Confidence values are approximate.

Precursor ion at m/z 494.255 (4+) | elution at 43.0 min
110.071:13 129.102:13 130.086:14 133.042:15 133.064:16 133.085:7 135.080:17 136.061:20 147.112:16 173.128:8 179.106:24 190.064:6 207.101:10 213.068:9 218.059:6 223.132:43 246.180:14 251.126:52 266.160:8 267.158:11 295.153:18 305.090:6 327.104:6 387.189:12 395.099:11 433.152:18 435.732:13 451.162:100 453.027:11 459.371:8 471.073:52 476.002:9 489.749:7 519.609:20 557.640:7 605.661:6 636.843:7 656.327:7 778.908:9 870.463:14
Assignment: C(+57.02)GSLGNIHHKPGGGQVEVK [highly likely, 90%]
PTMs: carbamidomethylation on C1 | Formula: C83H136N28O26S | Intensity explained: 30% | Protein match: Microtubule-associated protein tau (MAPT, P10636) | Species: Homo sapiens | Observed mass: 1972.991 Da | Residues the ladder does not order: C1-G2, G5-I7, H8-K10, P11-E17
Interpreted peaks:
110.071 13 imm(H)
129.102 13 y1-H2O
130.086 14 y1-NH3
133.042 15 a1
133.064 16 unknown
133.085 7 unknown
135.080 17 unknown
136.061 20 unknown
147.112 16 y1
173.128 8 unknown
179.106 24 y3-H2O 2+
190.064 6 a2
207.101 10 unknown
213.068 9 unknown
218.059 6 b2
223.132 43 unknown
246.180 14 y2
251.126 52 unknown
266.160 8 unknown
267.158 11 unknown
295.153 18 unknown
305.090 6 b3
327.104 6 unknown
387.189 12 unknown
395.099 11 unknown
433.152 18 unknown
435.732 13 y9 2+
451.162 100 unknown
453.027 11 unknown
459.371 8 unknown
471.073 52 unknown
476.002 9 unknown
489.749 7 parent-H2O 4+
519.609 20 y15 3+
557.640 7 unknown
605.661 6 unknown
636.843 7 y12 2+
656.327 7 unknown
778.908 9 y15 2+
870.463 14 y9

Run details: Organism(s): Homo sapiens. Recorded for this sample: material: recombinant tau 0N4R protein; genotype: wild type tau; treatment: PKA then GSK-3beta phosphorylation. Cleaved with trypsin. The instrument used was Q Exactive.